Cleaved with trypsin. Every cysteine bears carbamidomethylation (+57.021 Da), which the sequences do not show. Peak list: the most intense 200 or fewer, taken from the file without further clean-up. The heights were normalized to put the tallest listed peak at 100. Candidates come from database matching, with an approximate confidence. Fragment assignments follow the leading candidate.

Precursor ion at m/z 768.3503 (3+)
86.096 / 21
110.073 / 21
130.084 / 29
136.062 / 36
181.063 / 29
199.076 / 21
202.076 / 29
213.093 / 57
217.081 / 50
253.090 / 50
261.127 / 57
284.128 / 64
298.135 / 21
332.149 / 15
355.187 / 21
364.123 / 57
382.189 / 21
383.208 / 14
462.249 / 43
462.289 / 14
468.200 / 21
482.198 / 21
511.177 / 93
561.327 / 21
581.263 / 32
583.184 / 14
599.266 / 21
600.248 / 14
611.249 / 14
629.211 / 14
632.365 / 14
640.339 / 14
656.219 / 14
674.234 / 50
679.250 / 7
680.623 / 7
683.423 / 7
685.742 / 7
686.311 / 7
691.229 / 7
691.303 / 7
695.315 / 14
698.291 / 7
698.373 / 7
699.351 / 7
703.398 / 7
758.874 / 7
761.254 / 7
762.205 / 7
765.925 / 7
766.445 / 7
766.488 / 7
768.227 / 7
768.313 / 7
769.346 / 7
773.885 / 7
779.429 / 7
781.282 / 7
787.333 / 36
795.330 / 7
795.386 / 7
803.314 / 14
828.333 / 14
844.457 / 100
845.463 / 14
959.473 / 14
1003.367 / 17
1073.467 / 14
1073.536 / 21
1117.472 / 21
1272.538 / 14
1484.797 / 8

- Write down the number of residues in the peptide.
  The peptide is 20 residues long.

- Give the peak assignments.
  y4 at 462.249; y5 +V at 561.327; y6 +A at 632.365; y8 +PD at 844.457; y9 +D at 959.473; y10 +N at 1073.536; y14++ at 758.874; b2 +HD at 253.090; b4 +EE at 511.177; b5 +Y at 674.234; b6 +L at 787.333; b8 +TD at 1003.367; b9 +N at 1117.472; y1-NH3 at 130.084; y13-H2O++ at 699.351; b3-H2O at 364.123; b5-H2O at 656.219; internal-TD-H2O at 199.076; internal-TD at 217.081; internal-PDA at 284.128; internal-PDAVSE at 599.266; imm L/I at 86.096; imm H at 110.073; y8 iso1 at 845.463

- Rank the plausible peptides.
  {"HDEEYLTDNINDPDAVSEVK": "99%"}

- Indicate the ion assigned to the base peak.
  m/z 844.457 is labelled y8, which refers to the last 8 residues (PDAVSEVK), charge 1+.

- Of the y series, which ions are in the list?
  y4, y5, y6, y8, y9, y10 and y14.

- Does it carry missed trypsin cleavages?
  None were missed.

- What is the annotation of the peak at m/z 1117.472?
  m/z 1117.472 is identified as b9, representing the first 9 residues (HDEEYLTDN), charge 1+.